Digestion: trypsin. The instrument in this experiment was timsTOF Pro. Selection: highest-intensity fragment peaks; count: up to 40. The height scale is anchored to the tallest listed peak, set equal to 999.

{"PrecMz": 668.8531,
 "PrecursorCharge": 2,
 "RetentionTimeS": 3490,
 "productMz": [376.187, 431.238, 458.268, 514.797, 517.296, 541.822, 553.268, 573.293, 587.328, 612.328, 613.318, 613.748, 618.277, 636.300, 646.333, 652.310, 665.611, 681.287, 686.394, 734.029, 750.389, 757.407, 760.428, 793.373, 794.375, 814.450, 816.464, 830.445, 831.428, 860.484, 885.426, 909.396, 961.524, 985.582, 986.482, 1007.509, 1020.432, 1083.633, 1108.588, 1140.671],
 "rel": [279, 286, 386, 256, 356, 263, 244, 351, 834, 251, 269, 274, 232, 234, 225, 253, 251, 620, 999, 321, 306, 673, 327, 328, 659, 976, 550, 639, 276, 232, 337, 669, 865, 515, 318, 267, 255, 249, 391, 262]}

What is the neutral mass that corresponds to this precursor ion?
1335.692 Da, which is the difference m/z − 1.00728 multiplied by 2.

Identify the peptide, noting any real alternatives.
1. EVFFQVNGQLR (prob. 99%)

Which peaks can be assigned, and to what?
{"376.187": "b3+", "587.328": "y5+", "686.394": "y6+", "750.389": "b6+", "814.450": "y7+", "961.524": "y8+", "1108.588": "y9+"}

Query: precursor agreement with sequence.
By calculation the m/z is 668.8540, which means an error of -1.4 ppm.

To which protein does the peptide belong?
pyruvate carboxylase (EDS130_LOCUS30276, A0A815D923, Adineta ricciae), residues 1928 to 1938 (not unique: other genes encoding it, 18).